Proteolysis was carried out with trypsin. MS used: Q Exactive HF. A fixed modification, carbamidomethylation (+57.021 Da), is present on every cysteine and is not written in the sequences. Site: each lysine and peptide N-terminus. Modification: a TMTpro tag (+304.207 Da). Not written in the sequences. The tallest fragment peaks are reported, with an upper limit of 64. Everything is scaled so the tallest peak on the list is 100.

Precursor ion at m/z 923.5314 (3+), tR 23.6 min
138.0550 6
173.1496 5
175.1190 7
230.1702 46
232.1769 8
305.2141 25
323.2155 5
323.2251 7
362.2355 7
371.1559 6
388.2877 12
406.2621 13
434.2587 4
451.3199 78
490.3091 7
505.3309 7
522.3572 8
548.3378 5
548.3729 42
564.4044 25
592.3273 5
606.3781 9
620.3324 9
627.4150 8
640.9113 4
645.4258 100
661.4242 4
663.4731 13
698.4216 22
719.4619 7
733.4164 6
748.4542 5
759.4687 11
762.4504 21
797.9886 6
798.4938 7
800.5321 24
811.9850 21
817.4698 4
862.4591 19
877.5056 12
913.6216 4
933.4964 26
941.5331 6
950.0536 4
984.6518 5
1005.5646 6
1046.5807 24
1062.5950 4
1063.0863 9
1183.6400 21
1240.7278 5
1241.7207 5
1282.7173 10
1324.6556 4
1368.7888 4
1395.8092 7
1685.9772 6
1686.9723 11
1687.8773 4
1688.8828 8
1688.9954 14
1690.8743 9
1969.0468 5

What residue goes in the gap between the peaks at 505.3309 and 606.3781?
The step is 101.0472; threonine (T) has residue mass 101.0477 and matches it.

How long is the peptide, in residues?
16 residues long.

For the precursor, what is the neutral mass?
Neutral mass: 2767.572 Da; formula: (m/z − 1.00728) × 3.

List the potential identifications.
TVTIKEDQVMQQNPPK
Estimated confidence: 99%

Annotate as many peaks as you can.
* 305.2141 = whole tag
* 323.2155 = y_3^2
* 406.2621 = b_1
* 451.3199 = y_1
* 505.3309 = b_2
* 548.3729 = y_2
* 606.3781 = b_3
* 627.4150 = y_3-H2O
* 640.9113 = b_6^2
* 645.4258 = y_3
* 698.4216 = b_7^2
* 719.4619 = b_4
* 759.4687 = y_4
* 762.4504 = b_8^2
* 811.9850 = b_9^2
* 877.5056 = b_10^2
* 941.5331 = b_11^2
* 1005.5646 = b_12^2

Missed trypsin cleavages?
1, C-terminal to K5.